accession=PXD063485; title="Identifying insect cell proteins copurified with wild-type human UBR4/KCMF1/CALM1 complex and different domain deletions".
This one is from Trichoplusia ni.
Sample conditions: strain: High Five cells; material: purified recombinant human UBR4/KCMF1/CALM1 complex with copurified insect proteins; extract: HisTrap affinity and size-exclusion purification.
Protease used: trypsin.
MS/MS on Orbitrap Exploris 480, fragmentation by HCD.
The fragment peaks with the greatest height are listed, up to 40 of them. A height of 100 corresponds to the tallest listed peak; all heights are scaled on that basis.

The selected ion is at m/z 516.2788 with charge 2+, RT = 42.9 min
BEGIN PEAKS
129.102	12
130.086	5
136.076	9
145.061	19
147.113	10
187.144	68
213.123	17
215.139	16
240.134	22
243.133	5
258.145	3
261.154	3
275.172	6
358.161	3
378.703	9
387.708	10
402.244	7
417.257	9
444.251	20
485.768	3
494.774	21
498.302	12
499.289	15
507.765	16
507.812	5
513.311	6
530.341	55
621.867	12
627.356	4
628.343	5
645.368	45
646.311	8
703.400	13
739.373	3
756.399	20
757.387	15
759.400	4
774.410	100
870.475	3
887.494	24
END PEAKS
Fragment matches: 147.113 -> y1; 261.154 -> y2; 417.257 -> y3; 530.341 -> y4; 645.368 -> y5; 774.410 -> y6; 387.708 -> y6++; 887.494 -> y7; 444.251 -> y7++; 145.061 -> b1; 258.145 -> b2; 129.102 -> y1-H2O; 130.086 -> y1-NH3; 513.311 -> y4-NH3; 627.356 -> y5-H2O; 628.343 -> y5-NH3; 756.399 -> y6-H2O; 757.387 -> y6-NH3; 378.703 -> y6-H2O++; 870.475 -> y7-NH3; 240.134 -> b2-H2O; 507.765 -> parent-NH3++; 215.139 -> internal-IE-CO; 243.133 -> internal-IE; 358.161 -> internal-IED
Interpretation: (+43.01)-TIEDLRNK - 90%
Modified residues: carbamylation on the N-terminus | Explained intensity: 68% | Backbone bonds with an ion: 7 of 7 | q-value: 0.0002 | Precursor neutral mass: 1030.543 Da | Residues the ladder does not order: none